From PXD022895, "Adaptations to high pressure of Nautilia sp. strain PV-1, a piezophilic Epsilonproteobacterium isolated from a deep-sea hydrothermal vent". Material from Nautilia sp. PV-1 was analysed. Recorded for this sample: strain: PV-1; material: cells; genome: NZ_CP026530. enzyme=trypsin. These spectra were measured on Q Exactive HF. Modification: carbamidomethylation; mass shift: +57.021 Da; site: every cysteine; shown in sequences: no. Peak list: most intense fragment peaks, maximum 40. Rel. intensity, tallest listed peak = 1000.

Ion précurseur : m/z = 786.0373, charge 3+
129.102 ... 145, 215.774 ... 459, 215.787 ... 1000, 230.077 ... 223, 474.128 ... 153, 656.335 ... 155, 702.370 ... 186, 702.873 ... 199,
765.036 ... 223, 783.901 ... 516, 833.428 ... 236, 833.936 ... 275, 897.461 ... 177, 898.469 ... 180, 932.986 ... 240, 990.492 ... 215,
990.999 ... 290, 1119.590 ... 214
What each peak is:
y1-H2O+: 129.102
b3+: 230.077
b5-H2O+: 474.128
y12++: 702.370
y12++ 13C: 702.873
y13++: 783.901
y14++: 833.428
y14++ 13C: 833.936
y15++: 897.461
y16++: 932.986
y17++: 990.492
y17++ 13C: 990.999
y9+: 1119.590
What it could be:
1. GGDM(ox)DAQVYGNLTDKEEKLEK (confidence 90%)
Modifications: oxidation on M4 | Molecular formula: C98H158N26O39S | Theoretical neutral mass: 2355.0900 Da | Error: +0.0 ppm | Explained intensity: 60% | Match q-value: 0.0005 | Order not shown by the fragments: G1-D3, G10-L12, T13-K21